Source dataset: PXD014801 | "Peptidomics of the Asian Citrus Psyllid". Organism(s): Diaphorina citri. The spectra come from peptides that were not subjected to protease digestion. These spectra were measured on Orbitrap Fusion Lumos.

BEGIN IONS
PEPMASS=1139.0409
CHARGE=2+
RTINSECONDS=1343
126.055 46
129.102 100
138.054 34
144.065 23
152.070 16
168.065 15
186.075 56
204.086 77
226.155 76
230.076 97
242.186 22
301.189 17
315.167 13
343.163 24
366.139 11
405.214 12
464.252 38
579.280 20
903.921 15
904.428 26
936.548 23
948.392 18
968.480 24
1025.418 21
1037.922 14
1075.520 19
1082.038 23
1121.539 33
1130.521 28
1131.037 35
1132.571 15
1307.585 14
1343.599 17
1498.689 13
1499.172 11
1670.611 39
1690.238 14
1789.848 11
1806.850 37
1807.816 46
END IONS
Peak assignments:
ion	m/z
y3 +GPK	301.189
y4 +Y	464.252
y5 +D	579.280
y10	1132.571
y16	1806.850
y16++	903.921
b2 +DN	230.076
b3 +L	343.163
y1-H2O	129.102
y2-H2O	226.155
a3	315.167
parent-NH3++	1130.521
y16++ iso1	904.428
Suggested sequence: DNLKPEGDFEGRPKDDYGPK (90%)
Formula: C99H149N27O35; Calculated mass: 2276.0709 Da; Precursor error: -1.6 ppm; Bonds covered: 7 of 19